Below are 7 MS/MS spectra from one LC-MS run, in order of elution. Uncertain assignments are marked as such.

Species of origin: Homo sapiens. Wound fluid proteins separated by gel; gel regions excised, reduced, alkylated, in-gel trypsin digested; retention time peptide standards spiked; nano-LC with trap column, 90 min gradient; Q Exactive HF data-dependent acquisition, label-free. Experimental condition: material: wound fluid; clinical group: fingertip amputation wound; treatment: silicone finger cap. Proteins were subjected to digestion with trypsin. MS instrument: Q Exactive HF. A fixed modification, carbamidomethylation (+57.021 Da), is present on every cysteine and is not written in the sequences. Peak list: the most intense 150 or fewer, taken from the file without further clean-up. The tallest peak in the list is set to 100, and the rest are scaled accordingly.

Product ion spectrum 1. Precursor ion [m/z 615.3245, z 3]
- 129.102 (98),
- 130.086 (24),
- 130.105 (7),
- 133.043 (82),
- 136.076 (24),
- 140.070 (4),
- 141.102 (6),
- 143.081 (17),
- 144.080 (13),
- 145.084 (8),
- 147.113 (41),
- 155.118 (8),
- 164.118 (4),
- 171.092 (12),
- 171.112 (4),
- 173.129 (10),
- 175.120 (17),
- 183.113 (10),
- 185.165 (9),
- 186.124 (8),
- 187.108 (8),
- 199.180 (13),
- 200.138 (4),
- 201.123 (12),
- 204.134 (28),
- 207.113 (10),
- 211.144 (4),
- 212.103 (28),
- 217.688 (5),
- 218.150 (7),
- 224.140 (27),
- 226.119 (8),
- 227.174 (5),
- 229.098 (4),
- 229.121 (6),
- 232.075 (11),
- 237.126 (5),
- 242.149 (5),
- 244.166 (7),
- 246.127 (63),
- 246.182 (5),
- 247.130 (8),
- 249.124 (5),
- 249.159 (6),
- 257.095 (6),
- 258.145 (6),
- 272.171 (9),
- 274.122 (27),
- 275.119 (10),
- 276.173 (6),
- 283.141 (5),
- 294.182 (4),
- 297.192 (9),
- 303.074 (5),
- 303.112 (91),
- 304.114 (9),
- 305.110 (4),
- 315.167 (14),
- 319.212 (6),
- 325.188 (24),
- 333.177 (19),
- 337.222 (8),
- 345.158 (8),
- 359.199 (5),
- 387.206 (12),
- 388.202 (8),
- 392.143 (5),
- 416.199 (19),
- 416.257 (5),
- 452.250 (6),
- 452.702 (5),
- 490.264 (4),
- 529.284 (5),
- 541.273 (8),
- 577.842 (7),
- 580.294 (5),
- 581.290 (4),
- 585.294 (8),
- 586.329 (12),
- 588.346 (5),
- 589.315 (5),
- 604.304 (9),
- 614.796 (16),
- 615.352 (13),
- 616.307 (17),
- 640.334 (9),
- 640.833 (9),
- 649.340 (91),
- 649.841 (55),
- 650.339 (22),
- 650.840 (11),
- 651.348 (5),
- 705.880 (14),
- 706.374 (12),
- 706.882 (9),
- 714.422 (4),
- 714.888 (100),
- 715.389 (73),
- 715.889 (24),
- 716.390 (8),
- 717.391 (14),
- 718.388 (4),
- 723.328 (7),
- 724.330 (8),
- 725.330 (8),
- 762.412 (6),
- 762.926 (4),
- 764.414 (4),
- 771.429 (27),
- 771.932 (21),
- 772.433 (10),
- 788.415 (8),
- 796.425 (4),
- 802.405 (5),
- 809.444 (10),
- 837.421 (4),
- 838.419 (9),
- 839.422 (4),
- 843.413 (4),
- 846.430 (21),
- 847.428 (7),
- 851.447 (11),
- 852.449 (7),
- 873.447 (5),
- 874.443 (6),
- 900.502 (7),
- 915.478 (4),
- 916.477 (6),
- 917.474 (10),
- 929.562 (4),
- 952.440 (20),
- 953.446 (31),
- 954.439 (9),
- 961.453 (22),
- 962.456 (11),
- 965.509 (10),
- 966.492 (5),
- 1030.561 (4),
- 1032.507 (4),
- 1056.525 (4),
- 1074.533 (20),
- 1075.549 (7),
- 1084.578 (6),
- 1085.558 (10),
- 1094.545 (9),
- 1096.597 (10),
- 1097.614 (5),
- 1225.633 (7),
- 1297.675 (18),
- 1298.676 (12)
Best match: AACLLP[Oxidation]KLDELRDEGK
ID confidence: 75%
Next best: -
Peak assignments: 714.888 y12++, 129.102 y1-H2O, 649.340 y11-H2O++, 303.112 b3, 133.043 imm(C(cam)), 715.389 y12++ 13C, 246.127 CL-CO internal, 649.841 y11-H2O++ 13C, 147.113 y1, 204.134 y2, 771.429 y13++, 274.122 CL internal, 715.889 y12++ 13C2, 130.086 y1-NH3, 650.339 y11-H2O++ 13C2, 961.453 y8, 846.430 y7, 771.932 y13++ 13C, 1074.533 y9, 333.177 y3, 416.199 b4, 1297.675 y11-H2O, 143.081 b2, 705.880 y12-H2O++, 315.167 y3-H2O, 717.391 y6, 199.180 LL-CO internal, 1298.676 y11-H2O 13C, 387.206 CLL internal, 962.456 y8 13C, 650.840 y11-H2O++ 13C3, 851.447 y14++, 232.075 AC internal, 772.433 y13++ 13C2, 275.119 a3, 604.304 y5, 304.114 b3 13C, 388.202 a4, 187.108 y2-NH3, 716.390 y12++ 13C3, 186.124 y2-H2O, 345.158 ACL internal, 247.130 CL-CO internal 13C, 847.428 y7 13C, 130.105 y1-H2O 13C, 227.174 LL internal, 359.199 y6++, 529.284 b5, 242.149 P[Oxidation]K internal, 718.388 y6 13C, 1056.525 y9-H2O

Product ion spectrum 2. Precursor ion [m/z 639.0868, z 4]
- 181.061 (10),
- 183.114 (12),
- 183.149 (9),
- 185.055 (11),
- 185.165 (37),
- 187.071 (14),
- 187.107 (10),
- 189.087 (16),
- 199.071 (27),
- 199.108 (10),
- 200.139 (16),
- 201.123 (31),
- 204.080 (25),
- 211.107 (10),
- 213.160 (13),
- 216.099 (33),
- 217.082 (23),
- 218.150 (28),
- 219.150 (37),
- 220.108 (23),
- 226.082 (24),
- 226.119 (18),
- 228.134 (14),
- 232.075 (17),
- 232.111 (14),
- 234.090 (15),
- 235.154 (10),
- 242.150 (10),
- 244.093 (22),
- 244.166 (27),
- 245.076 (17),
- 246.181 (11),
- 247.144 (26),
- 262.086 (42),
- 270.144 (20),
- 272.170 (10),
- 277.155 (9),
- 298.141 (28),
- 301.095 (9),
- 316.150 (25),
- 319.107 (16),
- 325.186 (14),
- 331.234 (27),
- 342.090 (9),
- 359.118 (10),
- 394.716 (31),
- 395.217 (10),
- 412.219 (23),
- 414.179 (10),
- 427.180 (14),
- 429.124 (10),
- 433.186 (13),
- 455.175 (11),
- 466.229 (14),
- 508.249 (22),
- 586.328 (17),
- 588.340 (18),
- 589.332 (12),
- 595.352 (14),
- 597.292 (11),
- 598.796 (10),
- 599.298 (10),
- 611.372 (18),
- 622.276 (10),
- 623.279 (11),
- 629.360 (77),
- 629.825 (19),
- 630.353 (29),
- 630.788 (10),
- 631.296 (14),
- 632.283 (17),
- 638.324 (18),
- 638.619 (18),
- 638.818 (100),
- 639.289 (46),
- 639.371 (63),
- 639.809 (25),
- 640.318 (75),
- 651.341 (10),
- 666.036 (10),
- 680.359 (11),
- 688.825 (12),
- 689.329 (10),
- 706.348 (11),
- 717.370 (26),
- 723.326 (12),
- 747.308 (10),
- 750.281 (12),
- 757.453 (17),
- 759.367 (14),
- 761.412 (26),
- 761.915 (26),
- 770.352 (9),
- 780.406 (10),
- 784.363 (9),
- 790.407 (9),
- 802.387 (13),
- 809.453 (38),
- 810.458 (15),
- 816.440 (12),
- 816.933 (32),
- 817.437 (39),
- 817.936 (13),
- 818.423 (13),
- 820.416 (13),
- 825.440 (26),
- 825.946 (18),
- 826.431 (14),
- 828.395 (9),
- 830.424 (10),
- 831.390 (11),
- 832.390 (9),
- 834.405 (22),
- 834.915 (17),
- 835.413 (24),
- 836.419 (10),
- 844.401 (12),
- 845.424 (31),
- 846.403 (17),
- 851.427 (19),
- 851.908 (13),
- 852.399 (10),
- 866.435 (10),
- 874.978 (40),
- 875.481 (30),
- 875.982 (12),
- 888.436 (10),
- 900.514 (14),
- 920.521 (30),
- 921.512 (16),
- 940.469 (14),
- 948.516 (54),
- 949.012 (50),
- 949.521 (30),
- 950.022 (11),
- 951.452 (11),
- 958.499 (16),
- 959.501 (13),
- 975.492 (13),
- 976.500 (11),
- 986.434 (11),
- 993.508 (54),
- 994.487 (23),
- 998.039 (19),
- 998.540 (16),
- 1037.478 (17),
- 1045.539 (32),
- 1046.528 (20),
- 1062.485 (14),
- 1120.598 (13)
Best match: no peptide assigned

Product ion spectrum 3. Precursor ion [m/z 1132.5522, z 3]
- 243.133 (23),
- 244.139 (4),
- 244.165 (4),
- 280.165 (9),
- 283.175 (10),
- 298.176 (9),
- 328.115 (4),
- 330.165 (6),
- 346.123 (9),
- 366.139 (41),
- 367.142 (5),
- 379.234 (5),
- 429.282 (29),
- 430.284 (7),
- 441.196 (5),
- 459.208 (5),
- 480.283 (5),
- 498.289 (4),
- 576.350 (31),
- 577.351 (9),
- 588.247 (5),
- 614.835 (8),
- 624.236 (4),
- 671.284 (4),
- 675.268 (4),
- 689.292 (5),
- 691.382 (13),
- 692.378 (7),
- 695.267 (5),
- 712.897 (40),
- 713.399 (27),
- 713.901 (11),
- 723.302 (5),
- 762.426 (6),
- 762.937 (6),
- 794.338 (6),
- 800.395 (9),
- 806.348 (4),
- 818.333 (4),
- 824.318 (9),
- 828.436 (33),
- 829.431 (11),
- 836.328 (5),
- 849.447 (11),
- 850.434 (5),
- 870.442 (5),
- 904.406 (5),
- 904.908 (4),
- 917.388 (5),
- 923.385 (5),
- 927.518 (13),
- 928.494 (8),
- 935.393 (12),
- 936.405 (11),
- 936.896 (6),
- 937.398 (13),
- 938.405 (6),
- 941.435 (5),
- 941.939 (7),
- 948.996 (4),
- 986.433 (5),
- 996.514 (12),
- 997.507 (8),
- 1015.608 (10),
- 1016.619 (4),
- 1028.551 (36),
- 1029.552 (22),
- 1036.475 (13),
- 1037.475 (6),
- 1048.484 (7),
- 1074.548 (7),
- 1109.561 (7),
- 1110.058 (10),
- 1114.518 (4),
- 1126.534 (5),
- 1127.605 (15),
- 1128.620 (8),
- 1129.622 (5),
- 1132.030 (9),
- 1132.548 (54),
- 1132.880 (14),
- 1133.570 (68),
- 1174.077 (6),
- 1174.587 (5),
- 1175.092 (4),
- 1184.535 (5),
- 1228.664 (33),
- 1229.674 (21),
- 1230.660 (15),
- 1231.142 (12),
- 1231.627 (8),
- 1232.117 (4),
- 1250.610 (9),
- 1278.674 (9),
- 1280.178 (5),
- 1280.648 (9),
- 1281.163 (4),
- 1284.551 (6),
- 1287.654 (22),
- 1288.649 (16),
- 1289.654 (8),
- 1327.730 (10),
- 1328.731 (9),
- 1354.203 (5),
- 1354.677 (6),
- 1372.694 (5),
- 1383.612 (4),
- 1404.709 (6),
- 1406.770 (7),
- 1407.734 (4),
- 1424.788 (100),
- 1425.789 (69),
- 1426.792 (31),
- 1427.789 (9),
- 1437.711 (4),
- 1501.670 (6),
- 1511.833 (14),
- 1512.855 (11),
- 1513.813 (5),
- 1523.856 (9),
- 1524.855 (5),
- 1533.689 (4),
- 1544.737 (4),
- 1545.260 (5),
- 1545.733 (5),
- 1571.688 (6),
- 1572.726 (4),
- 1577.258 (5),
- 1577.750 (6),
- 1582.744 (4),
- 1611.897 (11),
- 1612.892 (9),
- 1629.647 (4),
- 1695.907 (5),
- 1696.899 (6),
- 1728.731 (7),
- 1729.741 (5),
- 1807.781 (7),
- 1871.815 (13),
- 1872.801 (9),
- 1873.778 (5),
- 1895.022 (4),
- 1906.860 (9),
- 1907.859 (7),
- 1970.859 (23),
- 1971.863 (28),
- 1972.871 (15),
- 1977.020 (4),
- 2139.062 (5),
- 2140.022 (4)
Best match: LESEETM[Oxidation]VLEAHDAQGDVPVTVTVHDFPGKK with an M+1 precursor
ID confidence: 85%
Next best: LESEETM[Oxidation]VLEAHDAQ[Deamidated]GDVPVTVTVHDFPGKK (5%)
Peak assignments (first sequence): 1424.788 y13, 1425.789 y13 13C, 712.897 y13++, 1028.551 y9, 828.436 y7, 1228.664 y11, 576.350 y5, 1426.792 y13 13C2, 429.282 y4, 1971.863 b18 13C, 713.399 y13++ 13C, 1970.859 b18, 243.133 b2, 1029.552 y9 13C, 1229.674 y11 13C, 1127.605 y10, 1972.871 b18 13C2, 927.518 y8, 691.382 y6, 1871.815 b17, 996.514 y19-H2O++, 935.393 b8, 713.901 y13++ 13C2, 1110.058 y21++ 13C, 283.175 PGK internal, 1327.730 y12, 346.123 ESE internal, 280.165 y5-NH3++, 1906.860 b18-CH4SO, 1427.789 y13 13C3, 577.351 y5 13C, 298.176 PVT internal, 1523.856 y14, 1328.731 y12 13C, 614.835 y11++, 1109.561 y21++, 1907.859 b18-CH4SO 13C, 1406.770 y13-H2O, 1048.484 b9, 430.284 y4 13C, 1571.688 b14, 1174.077 y22++, 330.165 b3, 1696.899 y16 13C, 762.426 y14++, 1695.907 y16, 441.196 b4-H2O, 689.292 b6, 1126.534 precursor-NH3+++, 1524.855 y14 13C, 459.208 b4, 1174.587 y22++ 13C, 836.328 b7, 588.247 b5, 1280.178 y24++, 917.388 b8-H2O, 671.284 b6-H2O, 1895.022 y18, 1175.092 y22++ 13C2, 244.139 b2 13C, 328.115 ESE-H2O internal, 498.289 PVTVT internal, 818.333 b7-H2O

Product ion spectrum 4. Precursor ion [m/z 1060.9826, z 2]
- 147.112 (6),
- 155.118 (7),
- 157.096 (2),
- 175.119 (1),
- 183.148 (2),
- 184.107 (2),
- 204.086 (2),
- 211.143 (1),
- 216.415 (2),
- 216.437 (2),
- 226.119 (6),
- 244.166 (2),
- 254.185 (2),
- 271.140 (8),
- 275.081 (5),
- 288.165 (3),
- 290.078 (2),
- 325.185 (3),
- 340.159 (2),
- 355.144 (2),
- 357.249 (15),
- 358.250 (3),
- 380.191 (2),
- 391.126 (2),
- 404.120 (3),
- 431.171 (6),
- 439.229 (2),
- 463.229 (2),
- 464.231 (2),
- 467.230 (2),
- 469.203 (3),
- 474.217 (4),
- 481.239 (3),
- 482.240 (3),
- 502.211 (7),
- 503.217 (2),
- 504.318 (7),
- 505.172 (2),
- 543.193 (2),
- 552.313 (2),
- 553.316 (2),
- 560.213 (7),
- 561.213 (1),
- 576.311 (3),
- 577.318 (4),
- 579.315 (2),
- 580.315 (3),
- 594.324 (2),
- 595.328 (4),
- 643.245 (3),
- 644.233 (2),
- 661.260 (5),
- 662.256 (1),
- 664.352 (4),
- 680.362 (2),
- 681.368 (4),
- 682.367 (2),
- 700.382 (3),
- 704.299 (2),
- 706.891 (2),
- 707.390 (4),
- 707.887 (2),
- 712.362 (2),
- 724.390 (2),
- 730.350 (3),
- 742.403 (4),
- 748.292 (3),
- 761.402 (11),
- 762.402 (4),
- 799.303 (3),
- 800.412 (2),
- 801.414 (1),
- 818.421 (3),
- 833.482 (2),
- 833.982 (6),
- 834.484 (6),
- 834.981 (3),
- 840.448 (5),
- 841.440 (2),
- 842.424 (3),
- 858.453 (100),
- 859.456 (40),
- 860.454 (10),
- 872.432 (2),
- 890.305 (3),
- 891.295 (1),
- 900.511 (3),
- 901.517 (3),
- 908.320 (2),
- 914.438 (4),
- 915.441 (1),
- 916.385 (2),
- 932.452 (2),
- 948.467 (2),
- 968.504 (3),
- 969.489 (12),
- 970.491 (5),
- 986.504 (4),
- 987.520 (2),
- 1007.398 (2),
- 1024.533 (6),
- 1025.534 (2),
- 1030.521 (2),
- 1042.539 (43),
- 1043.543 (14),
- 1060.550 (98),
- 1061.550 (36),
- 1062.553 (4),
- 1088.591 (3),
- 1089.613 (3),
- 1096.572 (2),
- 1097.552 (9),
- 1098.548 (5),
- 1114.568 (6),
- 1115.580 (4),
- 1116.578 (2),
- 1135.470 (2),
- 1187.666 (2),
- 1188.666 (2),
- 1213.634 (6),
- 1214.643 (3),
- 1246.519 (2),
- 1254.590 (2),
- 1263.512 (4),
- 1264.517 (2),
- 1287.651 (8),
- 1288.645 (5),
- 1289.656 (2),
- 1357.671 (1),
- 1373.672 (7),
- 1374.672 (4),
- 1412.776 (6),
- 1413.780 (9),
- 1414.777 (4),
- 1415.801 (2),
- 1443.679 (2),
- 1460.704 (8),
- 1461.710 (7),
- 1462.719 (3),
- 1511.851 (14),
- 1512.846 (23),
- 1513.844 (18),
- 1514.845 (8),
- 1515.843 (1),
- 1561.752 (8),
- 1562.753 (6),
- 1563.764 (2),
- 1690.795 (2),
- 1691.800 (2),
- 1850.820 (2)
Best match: GVNCETSCVQQPPCFPLK
ID confidence: 99%
Next best: -
Peak assignments: 858.453 y7, 859.456 y7 13C, 357.249 y3, 969.489 y8-NH3, 761.402 y6, 860.454 y7 13C2, 1097.552 y9-NH3, 271.140 b3, 1460.704 y12, 1561.752 y13, 502.211 PPCF internal, 560.213 b5, 504.318 y4, 1373.672 y11, 1461.710 y12 13C, 1213.634 y10, 431.171 b4, 1114.568 y9, 226.119 QP internal, 1562.753 y13 13C, 147.112 y1, 970.491 y8-NH3 13C, 1098.548 y9-NH3 13C, 275.081 NC internal, 661.260 b6, 1374.672 y11 13C, 1263.512 b11, 762.402 y6 13C, 1115.580 y9 13C, 664.352 y5, 986.504 y8, 890.305 b8-H2O, 1214.643 y10 13C, 643.245 b6-H2O, 748.292 b7, 1462.719 y12 13C2, 358.250 y3 13C, 404.120 NCE internal, 391.126 CET internal, 1691.800 y14 13C, 1690.795 y14, 1264.517 b11 13C, 355.144 PPC internal, 1850.820 y15, 290.078 CE internal, 1563.764 y13 13C2, 644.233 b6-NH3, 503.217 PPCF internal 13C, 1007.398 b9, 183.148 PL-CO internal, 908.320 b8, 1443.679 y12-NH3, 1116.578 y9 13C2, 505.172 NCET internal, 157.096 b2, 543.193 b5-NH3, 891.295 b8-NH3, 211.143 PL internal, 561.213 b5 13C

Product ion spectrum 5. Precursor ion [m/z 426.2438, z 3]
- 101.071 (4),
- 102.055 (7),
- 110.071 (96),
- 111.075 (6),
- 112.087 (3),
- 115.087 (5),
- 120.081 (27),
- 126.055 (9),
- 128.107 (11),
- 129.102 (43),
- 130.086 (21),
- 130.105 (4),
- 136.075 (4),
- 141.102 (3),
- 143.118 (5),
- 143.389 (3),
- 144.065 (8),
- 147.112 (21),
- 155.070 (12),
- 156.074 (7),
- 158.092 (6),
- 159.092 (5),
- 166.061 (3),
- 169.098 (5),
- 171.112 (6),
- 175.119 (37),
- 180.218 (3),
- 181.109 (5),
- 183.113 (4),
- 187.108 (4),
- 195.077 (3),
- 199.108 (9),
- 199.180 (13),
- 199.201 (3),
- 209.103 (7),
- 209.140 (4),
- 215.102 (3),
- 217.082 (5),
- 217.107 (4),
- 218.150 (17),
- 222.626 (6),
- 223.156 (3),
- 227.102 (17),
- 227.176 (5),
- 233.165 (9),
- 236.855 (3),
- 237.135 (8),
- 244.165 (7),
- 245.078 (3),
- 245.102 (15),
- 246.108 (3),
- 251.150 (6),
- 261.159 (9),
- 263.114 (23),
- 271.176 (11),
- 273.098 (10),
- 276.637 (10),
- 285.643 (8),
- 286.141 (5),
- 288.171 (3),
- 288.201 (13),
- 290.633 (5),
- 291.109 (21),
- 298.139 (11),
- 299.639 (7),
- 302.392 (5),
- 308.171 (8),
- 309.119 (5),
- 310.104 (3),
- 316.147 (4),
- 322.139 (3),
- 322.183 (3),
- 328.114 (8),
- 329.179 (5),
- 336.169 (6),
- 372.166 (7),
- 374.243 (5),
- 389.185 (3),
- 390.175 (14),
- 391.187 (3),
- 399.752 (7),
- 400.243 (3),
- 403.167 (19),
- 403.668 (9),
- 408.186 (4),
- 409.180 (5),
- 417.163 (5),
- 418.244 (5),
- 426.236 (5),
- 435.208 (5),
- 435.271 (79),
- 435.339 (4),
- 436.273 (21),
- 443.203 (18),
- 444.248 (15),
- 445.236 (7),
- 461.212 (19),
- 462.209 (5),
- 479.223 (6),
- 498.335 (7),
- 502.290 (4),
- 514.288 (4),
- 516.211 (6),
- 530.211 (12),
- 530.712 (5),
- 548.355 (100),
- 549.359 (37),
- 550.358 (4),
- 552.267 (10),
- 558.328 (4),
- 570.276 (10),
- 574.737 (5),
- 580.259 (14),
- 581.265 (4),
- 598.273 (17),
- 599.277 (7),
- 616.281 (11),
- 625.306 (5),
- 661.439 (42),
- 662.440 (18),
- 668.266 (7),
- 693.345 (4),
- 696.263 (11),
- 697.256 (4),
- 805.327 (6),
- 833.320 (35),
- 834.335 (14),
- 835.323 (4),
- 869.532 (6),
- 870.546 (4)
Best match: [Acetyl]-EHVAHLLFLR
ID confidence: 65%
Next best: -
Peak assignments: 548.355 y4, 110.071 imm(H), 435.271 y3, 661.439 y5, 175.119 y1, 549.359 y4 13C, 120.081 imm(F), 436.273 y3 13C, 291.109 b2-H2O, 461.212 b4-H2O, 662.440 y5 13C, 598.273 b5-H2O, 390.175 b3-H2O, 288.201 y2, 199.180 LL-CO internal, 616.281 b5, 271.176 y2-NH3, 233.165 LF-CO internal, 261.159 LF internal, 144.065 a1, 237.135 HV internal, 308.171 HVA internal, 599.277 b5-H2O 13C, 299.639 b5-H2O++, 209.103 AH internal, 399.752 y6++, 102.055 imm(E), 869.532 y7, 111.075 imm(H) 13C, 251.150 HL internal, 158.092 y1-NH3, 171.112 VA internal, 479.223 b4, 418.244 y3-NH3, 309.119 b2, 181.109 AH-CO internal, 143.118 VA-CO internal, 374.243 LLF internal, 227.176 LL internal, 209.140 HV-CO internal, 408.186 b3, 550.358 y4 13C2, 223.156 HL-CO internal, 112.087 imm(R-NH3)

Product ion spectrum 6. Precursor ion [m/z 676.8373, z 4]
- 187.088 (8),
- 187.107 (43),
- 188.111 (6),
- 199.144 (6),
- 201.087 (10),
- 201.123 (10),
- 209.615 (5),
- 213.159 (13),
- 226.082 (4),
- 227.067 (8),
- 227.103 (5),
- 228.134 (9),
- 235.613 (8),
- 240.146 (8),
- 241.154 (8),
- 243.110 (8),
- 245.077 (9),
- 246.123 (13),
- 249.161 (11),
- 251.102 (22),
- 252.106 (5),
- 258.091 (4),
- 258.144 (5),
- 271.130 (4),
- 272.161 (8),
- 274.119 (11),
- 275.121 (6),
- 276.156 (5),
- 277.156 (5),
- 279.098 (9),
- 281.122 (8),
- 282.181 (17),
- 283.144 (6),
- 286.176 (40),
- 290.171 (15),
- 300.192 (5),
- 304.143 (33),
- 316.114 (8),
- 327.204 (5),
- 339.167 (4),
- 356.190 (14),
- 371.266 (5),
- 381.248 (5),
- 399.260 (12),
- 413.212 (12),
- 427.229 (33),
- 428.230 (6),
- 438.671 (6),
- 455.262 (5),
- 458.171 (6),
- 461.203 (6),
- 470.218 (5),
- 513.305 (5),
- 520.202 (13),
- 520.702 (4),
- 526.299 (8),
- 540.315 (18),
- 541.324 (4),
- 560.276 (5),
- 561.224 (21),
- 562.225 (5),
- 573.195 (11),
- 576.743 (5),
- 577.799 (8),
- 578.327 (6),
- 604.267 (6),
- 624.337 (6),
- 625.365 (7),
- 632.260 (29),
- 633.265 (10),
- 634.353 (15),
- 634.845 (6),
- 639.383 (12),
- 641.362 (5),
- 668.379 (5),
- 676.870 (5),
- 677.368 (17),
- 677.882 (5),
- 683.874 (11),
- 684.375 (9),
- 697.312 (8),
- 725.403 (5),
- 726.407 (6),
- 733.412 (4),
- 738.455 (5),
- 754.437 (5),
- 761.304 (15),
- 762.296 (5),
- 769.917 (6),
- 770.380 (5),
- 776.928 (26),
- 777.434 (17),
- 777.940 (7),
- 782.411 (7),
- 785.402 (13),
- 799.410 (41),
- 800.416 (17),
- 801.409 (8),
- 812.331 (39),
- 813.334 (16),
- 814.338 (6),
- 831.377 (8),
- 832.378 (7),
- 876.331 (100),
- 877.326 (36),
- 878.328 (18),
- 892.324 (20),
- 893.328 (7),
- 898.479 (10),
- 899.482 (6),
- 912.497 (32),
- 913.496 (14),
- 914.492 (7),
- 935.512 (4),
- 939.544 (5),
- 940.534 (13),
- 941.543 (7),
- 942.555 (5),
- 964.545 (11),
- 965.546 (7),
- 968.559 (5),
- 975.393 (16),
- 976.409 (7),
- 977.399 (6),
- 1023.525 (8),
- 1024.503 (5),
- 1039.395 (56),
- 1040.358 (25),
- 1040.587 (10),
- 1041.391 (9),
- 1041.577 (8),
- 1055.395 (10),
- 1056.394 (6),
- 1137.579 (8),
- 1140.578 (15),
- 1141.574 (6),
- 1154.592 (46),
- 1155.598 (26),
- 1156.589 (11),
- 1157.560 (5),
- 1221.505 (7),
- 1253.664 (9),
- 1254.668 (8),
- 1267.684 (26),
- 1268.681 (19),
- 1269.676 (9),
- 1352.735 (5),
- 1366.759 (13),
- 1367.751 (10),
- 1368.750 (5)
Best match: RM[Oxidation]PCAEDYLSVVLNQLCVLHE[Methyl]K
ID confidence: 85%
Next best: -
Peak assignments: 876.331 b7, 1039.395 b8, 1154.592 y9, 187.107 SV internal, 799.410 y6, 286.176 SVV internal, 812.331 b7-CH4SO, 427.229 y3, 304.143 b2, 912.497 y7, 632.260 b5, 1267.684 y10, 1155.598 y9 13C, 776.928 y13++, 251.102 DY-CO internal, 561.224 b4, 1268.681 y10 13C, 540.315 y4, 282.181 LSV-H2O internal, 800.416 y6 13C, 777.434 y13++ 13C, 975.393 b8-CH4SO, 813.334 b7-CH4SO 13C, 634.353 y10++, 761.304 b6, 290.171 y2, 913.496 y7 13C, 356.190 LNQ internal, 1366.759 y11, 213.159 VL internal, 520.202 b8++, 639.383 y5, 399.260 LSVV internal, 683.874 y11++, 274.119 LC internal, 573.195 PCAED internal, 249.161 YL-CO internal, 201.087 AE internal, 633.265 b5 13C, 201.123 LS internal, 1367.751 y11 13C, 684.375 y11++ 13C, 245.077 ED internal, 279.098 DY internal, 1269.676 y10 13C2, 228.134 LN internal, 272.161 y2-H2O, 243.110 NQ internal, 1023.525 y8-NH3, 281.122 HE[Methyl] internal, 227.067 ED-H2O internal, 1137.579 y9-NH3, 316.114 AED internal, 577.799 y9++, 240.146 b2-CH4SO, 697.312 b6-CH4SO, 1221.505 b10-H2O, 777.940 y13++ 13C2, 914.492 y7 13C2, 438.671 b7++, 428.230 y3 13C, 188.111 SV internal 13C, 814.338 b7-CH4SO 13C2, 604.267 a5, 199.144 VV internal, 458.171 PCAE internal, 277.156 YL internal, 252.106 DY-CO internal 13C, 576.743 b9++, 300.192 LSV internal, 1368.750 y11 13C2, 455.262 VLNQ internal, 327.204 VLN internal, 562.225 b4 13C, 258.091 PC internal, 520.702 b8++ 13C, 733.412 y12++

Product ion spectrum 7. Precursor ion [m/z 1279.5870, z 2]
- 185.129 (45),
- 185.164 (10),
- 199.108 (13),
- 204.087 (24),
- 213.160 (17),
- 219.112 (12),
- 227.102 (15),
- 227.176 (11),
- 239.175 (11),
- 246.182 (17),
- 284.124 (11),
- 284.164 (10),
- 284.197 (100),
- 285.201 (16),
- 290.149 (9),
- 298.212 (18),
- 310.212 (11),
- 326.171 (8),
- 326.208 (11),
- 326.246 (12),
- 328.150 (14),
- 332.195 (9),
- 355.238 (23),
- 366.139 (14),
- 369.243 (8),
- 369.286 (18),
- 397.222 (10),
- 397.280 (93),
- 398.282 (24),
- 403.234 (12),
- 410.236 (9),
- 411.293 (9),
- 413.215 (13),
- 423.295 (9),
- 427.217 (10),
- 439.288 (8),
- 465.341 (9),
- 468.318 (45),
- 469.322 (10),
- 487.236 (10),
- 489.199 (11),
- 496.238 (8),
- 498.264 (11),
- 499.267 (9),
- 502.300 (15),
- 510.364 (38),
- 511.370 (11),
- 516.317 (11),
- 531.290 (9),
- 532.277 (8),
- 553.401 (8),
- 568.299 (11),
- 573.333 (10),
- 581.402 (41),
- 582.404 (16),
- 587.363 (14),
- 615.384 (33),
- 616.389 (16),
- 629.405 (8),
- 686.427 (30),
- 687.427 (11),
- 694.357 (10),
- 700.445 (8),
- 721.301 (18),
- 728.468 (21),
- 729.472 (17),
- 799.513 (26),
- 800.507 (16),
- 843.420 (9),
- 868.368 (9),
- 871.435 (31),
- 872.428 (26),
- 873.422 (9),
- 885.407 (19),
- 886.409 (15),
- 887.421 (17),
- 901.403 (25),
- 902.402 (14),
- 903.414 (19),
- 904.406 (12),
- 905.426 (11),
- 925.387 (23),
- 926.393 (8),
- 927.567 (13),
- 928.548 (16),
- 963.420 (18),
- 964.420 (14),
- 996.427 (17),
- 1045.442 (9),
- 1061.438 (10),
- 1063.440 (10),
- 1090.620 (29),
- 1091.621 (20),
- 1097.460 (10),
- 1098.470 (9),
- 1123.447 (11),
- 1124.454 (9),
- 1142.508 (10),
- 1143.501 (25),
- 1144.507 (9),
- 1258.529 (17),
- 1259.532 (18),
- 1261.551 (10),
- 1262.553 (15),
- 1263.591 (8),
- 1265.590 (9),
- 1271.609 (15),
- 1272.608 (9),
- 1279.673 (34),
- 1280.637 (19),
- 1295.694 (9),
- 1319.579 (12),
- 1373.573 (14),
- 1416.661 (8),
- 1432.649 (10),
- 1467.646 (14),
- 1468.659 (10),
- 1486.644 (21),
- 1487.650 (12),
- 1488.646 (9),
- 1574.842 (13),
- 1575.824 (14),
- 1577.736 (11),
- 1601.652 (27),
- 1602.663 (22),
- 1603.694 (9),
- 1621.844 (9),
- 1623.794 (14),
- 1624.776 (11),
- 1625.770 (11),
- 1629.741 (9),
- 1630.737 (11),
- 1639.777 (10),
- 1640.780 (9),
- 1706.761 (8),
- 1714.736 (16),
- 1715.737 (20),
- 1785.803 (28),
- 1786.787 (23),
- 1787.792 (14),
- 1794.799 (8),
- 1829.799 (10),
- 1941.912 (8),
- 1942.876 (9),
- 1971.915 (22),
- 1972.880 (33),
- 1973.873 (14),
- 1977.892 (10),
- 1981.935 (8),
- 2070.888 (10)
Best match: GLGGAMVWALDLDDFAGFSCNQGR with an M+1 precursor
ID confidence: 90%
Next best: -
Peak assignments: 1785.803 y16, 1601.652 y14, 1143.501 y10, 925.387 y8, 1602.663 y14 13C, 1486.644 y13, 1715.737 y15 13C, 1259.532 y11 13C, 721.301 y6, 996.427 y9, 1258.529 y11, 1714.736 y15, 1373.573 y12, 1487.650 y13 13C, 568.299 b7-H2O, 487.236 b6, 868.368 y7, 1488.646 y13 13C2, 1144.507 y10 13C, 843.420 b9, 926.393 y8 13C